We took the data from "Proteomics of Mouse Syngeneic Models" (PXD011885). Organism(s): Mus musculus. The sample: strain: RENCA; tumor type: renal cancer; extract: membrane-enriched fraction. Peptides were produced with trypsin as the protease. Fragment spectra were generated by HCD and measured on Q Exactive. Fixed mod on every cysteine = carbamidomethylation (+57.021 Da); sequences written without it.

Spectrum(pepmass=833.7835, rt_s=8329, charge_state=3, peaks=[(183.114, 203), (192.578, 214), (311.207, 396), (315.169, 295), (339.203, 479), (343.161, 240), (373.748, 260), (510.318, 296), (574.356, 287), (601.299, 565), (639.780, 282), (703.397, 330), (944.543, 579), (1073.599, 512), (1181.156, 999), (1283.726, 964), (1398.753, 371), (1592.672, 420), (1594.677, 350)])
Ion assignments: y5 574.356; y6 703.397; y8 944.543; y9 1073.599; y11 1283.726; y12 1398.753; NSI internal 315.169; VAPA internal 339.203; PAGIFD internal 601.299
Rank 1: MNSIVAPAGIFDPLELQELNSLK, probability 90%
Chemical formula: C112H183N27O35S
Precursor error: +7.8 ppm
Explained intensity: 54%
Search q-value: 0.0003
Protein: Solute carrier family 22 member 4 (Slc22a4, Q9Z306)
Residues: 303-325
Precursor neutral mass: 2498.329 Da